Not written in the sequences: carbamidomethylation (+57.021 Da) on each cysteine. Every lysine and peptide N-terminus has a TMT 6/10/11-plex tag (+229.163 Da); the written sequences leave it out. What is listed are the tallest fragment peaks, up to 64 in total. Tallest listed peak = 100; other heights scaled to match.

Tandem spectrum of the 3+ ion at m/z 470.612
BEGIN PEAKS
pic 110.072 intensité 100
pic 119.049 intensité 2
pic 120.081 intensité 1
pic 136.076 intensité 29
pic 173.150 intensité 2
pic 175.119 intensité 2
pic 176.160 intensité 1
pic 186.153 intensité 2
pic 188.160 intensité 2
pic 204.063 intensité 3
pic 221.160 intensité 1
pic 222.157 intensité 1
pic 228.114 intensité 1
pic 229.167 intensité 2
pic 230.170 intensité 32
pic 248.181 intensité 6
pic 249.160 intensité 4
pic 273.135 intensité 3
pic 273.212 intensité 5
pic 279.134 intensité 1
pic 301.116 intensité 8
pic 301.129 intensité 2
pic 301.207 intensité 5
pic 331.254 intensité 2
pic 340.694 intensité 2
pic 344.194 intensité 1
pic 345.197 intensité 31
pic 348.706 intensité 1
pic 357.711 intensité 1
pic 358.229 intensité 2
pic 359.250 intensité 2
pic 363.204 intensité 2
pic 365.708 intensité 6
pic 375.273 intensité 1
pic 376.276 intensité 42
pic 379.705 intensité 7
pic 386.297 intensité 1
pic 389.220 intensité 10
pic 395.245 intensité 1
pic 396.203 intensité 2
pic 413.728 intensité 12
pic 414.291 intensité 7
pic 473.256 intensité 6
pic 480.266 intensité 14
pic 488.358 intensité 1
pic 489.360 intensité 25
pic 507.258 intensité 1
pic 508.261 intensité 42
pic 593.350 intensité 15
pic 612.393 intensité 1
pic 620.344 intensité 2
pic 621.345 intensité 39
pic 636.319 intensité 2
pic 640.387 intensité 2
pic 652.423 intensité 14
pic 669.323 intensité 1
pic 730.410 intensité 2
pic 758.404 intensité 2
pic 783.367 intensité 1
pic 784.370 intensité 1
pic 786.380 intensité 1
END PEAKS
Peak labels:
y1 +K 376.276
y2 +I 489.360
y3 +Y 652.423
y4^2 +H 395.245
b1 +D 345.197
b2 +Y 508.261
b3 +L 621.345
b4 +H 758.404
b4^2 379.705
y1-NH3 359.250
a2 480.266
a3 593.350
a4 730.410
int. HY-CO 273.135
int. HY 301.129
imm H 110.072
imm Y 136.076
whole tag 230.170
Peptide matches:
  DYLHYIK	0.99
Modified residues: only the fixed ones
Formula: C62[13C]8H106N12[15N]2O16
Calculated mass: 1408.8120 Da
Bond coverage: 6 of 6
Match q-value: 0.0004
Precursor neutral mass: 1408.814 Da

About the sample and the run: Species sampled: Emiliania huxleyi. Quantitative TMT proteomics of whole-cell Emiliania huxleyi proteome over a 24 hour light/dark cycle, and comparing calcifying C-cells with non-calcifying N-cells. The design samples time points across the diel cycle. Peptides were produced with trypsin as the protease. Measured on Q Exactive HF (HCD).